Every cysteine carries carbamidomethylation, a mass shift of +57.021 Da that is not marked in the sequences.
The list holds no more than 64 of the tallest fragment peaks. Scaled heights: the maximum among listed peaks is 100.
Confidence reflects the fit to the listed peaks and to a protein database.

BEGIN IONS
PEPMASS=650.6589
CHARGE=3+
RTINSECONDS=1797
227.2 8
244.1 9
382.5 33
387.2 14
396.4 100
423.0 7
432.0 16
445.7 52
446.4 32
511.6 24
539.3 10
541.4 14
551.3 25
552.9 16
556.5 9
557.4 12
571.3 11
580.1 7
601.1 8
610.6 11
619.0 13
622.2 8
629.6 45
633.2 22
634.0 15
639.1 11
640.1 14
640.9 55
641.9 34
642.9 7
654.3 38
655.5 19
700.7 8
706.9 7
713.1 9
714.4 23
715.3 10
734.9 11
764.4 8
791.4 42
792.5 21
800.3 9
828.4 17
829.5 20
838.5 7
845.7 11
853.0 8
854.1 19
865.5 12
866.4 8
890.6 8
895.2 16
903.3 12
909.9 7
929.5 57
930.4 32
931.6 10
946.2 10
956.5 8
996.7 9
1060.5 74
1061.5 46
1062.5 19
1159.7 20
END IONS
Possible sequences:
  SRPVVDHVMTNYSGM(+15.99)LK | 99%
Monoisotopic mass: 1948.9499 Da
Mass error: +2.5 ppm
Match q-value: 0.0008
Termini: one end was not made by the enzyme
Residues whose order the peaks leave open: S1-R2, P3-V5, S13-K17
Peak labels: y5+ at 551.3, y6+ at 714.4, y7+ at 828.4, y8+ at 929.5, y9+ at 1060.5, y10+ at 1159.7, y10++ at 580.1, y15++ at 854.1, b2+ at 244.1, b5+ at 539.3, b6+ at 654.3, b7+ at 791.4, b7++ at 396.4, b8+ at 890.6, b8++ at 445.7, b9++ at 511.6, b11++ at 619.0, b12++ at 700.7, y10-H2O++ at 571.3, b2-NH3+ at 227.2, b10-H2O++ at 552.9, b13-H2O++ at 734.9, b6+ 13C at 655.5, y6+ 13C at 715.3, b7+ 13C at 792.5, y8+ 13C at 930.4, y9+ 13C at 1061.5

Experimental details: The sample material stems from Cutibacterium granulosum DSM 20700. Protein digestion was performed with trypsin. Mass spectrometer: Orbitrap Fusion Lumos. Fragmentation method: CID. Fragment m/z values are accurate only to about 0.5.